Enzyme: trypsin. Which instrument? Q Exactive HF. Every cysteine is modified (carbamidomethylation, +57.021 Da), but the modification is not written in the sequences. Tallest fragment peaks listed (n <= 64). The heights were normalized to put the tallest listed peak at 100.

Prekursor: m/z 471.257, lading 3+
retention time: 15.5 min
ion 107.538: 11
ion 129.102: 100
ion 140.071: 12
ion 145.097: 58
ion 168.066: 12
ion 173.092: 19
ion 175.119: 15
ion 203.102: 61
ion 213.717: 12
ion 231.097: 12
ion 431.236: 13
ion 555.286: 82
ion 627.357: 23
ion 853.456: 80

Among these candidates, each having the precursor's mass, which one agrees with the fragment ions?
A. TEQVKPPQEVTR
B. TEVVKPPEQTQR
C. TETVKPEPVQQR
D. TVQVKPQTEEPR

Answer: C, TETVKPEPVQQR.

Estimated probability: 99%
Ions assigned: 853.456 is y7; 203.102 is a2; 627.357 is y5; 175.119 is y1; 431.236 is y3; 231.097 is b2